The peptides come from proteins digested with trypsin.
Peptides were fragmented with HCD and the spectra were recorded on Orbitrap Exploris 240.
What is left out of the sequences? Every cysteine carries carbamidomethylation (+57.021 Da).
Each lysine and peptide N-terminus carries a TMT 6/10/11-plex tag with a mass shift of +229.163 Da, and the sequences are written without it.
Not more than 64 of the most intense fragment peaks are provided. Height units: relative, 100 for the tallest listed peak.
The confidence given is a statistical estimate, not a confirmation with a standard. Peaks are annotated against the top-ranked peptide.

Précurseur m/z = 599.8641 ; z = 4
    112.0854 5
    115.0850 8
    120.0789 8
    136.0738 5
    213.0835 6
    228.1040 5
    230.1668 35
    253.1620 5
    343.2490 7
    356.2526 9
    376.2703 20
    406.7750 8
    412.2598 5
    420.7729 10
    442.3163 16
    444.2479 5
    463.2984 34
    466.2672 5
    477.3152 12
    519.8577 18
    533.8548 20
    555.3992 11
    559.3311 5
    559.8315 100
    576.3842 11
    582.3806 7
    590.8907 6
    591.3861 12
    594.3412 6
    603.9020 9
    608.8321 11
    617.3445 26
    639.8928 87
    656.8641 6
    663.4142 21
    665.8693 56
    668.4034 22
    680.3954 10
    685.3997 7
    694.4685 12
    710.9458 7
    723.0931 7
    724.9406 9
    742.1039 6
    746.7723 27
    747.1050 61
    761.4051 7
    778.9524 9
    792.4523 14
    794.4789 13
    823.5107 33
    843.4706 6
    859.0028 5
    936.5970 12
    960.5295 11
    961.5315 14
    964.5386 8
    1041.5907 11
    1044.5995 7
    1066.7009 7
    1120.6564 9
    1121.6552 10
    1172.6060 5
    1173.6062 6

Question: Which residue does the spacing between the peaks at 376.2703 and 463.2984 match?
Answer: Observed difference: 87.0281. Matching residue: serine (S). Residue mass: 87.0320.

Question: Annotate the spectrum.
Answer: y1 376.2703, y2 463.2984, y3 576.3842, y4 663.4142, y5 792.4523, y8²⁺ 559.8315, y9²⁺ 617.3445, y10²⁺ 665.8693, y10³⁺ 444.2479, y12²⁺ 778.9524, y13²⁺ 843.4706, y16³⁺ 685.3997, b1 343.2490, b2 442.3163, b3 555.3992, b4²⁺ 356.2526, b5²⁺ 420.7729, b6²⁺ 477.3152, b7 1066.7009, b7²⁺ 533.8548, b8²⁺ 582.3806, b9²⁺ 639.8928, b10²⁺ 668.4034, b11²⁺ 724.9406, y6-NH3²⁺ 466.2672, y9-NH3²⁺ 608.8321, y10-H2O²⁺ 656.8641, b4-NH3 694.4685, b5-NH3 823.5107, b5-NH3²⁺ 412.2598, b6-NH3 936.5970, b12-NH3²⁺ 794.4789, b13-NH3²⁺ 859.0028, int(PN[Deamidated]) 213.0835, imm R-NH3 112.0854, cleaved tag 230.1668

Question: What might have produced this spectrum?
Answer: IVIRELLPN[Deamidated]GLRESISK
Conf.: near certain, 99%
Runners-up: none close

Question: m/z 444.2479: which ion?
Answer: That peak, m/z 444.2479, is y10³⁺: the last 10 residues (PNGLRESISK), charge 3+.

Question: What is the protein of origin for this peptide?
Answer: Importin-9 (Ipo9, Q91YE6), residues 107 to 123.

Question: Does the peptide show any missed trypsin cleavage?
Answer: Yes: after R4 and R12 (2 in all).

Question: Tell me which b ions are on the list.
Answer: b1, b2, b3, b4, b5, b6, b7, b8, b9, b10 and b11.